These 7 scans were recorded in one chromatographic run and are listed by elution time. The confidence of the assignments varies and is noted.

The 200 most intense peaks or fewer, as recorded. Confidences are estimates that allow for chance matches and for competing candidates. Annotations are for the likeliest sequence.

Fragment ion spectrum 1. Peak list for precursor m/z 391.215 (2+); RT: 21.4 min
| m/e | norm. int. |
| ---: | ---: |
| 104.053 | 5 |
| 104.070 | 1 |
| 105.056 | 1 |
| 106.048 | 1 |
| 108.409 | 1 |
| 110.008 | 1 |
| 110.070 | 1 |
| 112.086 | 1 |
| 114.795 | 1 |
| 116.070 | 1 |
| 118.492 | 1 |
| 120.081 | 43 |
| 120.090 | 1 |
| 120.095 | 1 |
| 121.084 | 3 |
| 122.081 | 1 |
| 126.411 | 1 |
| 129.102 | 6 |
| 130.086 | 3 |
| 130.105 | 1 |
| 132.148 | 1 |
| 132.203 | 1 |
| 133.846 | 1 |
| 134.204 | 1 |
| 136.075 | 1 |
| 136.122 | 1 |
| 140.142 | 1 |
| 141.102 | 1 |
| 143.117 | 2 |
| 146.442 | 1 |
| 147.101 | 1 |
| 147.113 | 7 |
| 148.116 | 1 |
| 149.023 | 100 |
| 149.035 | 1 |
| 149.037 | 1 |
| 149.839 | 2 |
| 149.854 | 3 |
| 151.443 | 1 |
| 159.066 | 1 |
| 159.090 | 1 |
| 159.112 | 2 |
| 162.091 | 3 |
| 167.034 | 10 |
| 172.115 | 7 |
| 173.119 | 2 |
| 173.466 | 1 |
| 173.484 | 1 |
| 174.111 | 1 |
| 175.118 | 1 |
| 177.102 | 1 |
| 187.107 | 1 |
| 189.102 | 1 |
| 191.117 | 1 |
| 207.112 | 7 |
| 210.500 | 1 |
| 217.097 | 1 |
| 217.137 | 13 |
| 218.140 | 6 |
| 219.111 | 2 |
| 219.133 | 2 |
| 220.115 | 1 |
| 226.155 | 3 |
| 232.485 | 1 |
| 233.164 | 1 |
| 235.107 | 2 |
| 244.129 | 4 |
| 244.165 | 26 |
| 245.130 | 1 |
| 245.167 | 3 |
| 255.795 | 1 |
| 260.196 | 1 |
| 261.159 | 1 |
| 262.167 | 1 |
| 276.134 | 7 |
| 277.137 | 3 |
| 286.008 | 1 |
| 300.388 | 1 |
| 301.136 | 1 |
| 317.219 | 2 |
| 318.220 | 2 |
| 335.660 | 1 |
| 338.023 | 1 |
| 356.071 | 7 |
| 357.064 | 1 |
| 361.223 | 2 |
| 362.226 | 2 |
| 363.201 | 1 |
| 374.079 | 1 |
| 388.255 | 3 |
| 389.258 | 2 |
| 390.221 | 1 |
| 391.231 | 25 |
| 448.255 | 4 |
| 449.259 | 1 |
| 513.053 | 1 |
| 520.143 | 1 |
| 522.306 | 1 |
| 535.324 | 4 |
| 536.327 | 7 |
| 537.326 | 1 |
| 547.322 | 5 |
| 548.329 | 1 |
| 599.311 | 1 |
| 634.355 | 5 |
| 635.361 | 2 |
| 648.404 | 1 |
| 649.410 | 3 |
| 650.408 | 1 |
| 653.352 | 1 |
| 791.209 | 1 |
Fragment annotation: 147.113 = y(1)+ +K, 244.165 = y(2)+ +P, 448.255 = y(4)+ +GF, 547.322 = y(5)+ +V, 634.355 = y(6)+ +S, 235.107 = b(2)+ +FS, 129.102 = y(1)-H2O+, 130.086 = y(1)-NH3+, 226.155 = y(2)-H2O+, 217.097 = b(2)-H2O+, 207.112 = a(2)+, 244.129 = int. SVG, 120.081 = immonium F, 121.084 = immonium F isotope, 130.105 = y(1)-H2O+ isotope, 148.116 = y(1)+ isotope, 245.167 = y(2)+ isotope, 449.259 = y(4)+ isotope, 548.329 = y(5)+ isotope, 635.361 = y(6)+ isotope
Best hit: FSVGFPK, probability 0.90
Species: Mus musculus
Further peaks fit a co-eluting peptide: MIFAGIK, charge 2, m/z 390.23; its peaks: 245.130 = b(2)+, 260.196 = y(2)+, 317.219 = y(3)+, 388.255 = y(4)+, 535.324 = y(5)+, 648.404 = y(6)+

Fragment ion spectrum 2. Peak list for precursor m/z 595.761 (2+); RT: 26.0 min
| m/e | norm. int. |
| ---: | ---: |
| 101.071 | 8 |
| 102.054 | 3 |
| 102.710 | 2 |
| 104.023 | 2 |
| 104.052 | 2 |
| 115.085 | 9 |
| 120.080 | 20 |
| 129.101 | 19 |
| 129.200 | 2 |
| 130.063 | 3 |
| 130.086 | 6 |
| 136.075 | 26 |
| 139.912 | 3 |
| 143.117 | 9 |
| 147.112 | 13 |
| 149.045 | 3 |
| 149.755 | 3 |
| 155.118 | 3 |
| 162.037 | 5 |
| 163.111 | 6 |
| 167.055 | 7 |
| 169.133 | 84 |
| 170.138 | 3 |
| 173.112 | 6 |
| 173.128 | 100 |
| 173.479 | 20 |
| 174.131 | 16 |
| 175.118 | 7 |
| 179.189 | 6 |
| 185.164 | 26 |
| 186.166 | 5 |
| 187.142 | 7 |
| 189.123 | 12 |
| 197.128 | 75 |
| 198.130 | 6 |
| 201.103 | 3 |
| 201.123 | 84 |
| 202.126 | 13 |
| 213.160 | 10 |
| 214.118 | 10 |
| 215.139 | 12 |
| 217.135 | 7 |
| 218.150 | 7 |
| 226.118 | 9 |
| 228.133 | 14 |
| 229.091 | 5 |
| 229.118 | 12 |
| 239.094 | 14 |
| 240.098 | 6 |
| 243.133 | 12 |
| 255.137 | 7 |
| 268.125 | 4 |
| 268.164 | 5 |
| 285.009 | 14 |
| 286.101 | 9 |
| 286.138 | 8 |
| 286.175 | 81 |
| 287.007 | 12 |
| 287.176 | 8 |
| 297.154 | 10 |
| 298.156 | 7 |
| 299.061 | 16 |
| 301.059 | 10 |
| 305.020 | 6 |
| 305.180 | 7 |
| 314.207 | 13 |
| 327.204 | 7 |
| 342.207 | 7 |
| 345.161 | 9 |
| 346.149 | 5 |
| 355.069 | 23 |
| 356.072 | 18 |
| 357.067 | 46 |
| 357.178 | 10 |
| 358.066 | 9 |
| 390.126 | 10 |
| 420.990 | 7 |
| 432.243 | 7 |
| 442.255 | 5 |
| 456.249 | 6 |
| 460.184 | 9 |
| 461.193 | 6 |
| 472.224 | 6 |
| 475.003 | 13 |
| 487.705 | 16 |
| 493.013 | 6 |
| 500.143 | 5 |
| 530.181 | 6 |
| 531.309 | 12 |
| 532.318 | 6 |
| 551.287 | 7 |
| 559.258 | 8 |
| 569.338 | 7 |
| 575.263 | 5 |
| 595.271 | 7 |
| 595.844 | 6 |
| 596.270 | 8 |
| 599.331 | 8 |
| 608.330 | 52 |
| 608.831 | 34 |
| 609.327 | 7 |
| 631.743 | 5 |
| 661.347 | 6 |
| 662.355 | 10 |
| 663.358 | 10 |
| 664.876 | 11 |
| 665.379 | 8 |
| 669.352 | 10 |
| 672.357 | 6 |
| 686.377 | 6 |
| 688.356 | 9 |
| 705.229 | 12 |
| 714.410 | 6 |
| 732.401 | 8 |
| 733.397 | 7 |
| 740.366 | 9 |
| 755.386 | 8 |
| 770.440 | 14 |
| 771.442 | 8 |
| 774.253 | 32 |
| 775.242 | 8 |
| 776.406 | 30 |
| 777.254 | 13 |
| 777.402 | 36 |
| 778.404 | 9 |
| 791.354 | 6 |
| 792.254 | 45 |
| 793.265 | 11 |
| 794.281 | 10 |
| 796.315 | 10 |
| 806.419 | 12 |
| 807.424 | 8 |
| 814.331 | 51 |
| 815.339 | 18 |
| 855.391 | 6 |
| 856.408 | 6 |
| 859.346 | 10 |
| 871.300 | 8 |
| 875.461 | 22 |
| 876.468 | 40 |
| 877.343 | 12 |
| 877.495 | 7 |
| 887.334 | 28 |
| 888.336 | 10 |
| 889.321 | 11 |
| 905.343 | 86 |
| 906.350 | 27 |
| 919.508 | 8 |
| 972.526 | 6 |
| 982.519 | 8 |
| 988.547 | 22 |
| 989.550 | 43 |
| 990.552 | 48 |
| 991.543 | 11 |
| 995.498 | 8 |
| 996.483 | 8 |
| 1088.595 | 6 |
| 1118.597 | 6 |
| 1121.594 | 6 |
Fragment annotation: no assignments
Best hit: unidentified
A peptide near this m/z would explain some peaks: TVIVNMVDVAK, charge 2, m/z 594.84; its peaks: 147.112 = y(1)+, 201.123 = b(2)+, 218.150 = y(2)+, 314.207 = b(3)+, 432.243 = y(4)+, 662.355 = y(6)+, 875.461 = y(8)+, 988.547 = y(9)+

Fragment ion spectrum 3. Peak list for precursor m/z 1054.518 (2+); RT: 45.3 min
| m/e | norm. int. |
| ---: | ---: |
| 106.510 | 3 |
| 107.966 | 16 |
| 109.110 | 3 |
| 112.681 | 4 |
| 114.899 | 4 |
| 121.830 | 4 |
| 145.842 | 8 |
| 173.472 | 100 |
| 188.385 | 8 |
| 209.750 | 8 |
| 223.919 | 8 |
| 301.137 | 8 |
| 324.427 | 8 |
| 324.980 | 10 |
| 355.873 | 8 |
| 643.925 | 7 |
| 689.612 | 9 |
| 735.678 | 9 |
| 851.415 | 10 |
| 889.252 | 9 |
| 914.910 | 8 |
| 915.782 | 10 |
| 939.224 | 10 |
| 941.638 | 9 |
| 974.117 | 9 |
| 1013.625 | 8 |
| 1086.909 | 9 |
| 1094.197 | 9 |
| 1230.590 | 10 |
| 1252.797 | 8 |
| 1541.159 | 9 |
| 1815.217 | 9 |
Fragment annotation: no assignments
Best hit: no peptide assigned

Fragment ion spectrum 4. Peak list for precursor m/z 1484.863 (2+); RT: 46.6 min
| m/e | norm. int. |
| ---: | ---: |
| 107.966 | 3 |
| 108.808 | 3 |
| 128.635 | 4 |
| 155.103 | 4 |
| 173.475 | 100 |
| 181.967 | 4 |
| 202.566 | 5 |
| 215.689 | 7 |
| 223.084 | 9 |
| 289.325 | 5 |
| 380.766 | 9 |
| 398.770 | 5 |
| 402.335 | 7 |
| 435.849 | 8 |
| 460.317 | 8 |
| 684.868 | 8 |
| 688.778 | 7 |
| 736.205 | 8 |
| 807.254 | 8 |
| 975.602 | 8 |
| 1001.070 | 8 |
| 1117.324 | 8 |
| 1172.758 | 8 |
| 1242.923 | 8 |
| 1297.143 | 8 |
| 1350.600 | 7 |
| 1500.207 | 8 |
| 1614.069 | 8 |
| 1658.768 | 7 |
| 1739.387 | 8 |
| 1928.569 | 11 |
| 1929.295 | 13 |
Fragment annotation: no assignments
Best hit: unidentified

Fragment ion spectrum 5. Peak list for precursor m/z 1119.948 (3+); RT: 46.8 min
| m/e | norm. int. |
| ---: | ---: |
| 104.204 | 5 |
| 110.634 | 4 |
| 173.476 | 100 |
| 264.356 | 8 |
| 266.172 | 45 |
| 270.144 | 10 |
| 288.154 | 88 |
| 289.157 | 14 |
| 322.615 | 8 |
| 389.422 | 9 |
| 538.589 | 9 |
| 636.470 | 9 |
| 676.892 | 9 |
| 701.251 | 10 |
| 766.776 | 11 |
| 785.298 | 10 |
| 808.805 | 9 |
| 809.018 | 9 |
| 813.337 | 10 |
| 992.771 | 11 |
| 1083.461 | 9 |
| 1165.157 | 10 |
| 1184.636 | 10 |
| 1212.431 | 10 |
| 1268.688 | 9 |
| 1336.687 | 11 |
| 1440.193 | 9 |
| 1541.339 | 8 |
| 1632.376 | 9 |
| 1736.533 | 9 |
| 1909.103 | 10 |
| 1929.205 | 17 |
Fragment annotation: no assignments
Best hit: unassigned

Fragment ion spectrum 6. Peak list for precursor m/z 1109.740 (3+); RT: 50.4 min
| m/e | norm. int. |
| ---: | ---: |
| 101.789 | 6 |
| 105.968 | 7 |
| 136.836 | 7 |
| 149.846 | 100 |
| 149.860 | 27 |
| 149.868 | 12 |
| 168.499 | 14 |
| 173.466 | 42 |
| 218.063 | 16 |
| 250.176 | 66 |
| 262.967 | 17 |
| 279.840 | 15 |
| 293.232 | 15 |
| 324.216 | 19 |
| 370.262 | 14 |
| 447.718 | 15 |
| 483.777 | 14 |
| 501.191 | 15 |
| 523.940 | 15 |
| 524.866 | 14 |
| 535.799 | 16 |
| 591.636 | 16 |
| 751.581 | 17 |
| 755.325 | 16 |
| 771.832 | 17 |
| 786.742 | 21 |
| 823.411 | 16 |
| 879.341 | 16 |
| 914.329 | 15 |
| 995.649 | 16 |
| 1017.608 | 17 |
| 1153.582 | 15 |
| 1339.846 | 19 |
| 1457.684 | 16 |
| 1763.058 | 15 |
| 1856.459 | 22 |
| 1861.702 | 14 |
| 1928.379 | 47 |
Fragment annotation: no assignments
Best hit: unknown

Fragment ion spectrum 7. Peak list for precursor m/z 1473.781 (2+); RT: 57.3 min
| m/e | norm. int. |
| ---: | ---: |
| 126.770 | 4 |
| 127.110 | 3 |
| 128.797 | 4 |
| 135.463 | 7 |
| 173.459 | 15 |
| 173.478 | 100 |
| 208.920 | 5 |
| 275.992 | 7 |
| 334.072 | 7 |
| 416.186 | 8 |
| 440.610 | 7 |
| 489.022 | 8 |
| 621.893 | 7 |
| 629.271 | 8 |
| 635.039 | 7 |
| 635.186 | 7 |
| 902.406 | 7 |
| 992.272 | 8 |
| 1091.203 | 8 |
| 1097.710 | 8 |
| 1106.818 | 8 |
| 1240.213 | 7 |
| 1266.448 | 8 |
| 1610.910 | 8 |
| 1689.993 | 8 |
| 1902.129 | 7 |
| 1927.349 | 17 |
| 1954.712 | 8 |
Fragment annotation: no assignments
Best hit: no confident match

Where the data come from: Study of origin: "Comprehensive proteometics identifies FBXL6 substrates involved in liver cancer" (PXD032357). Organism of origin: Mus musculus. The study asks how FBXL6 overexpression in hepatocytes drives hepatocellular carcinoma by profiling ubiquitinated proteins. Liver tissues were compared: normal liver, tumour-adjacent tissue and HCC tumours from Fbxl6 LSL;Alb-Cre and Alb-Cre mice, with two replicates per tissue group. Sample details: material: liver tissue; health: tumour-adjacent tissue. The protein sample was treated with trypsin for digestion. Acquisition: HCD on Orbitrap Fusion.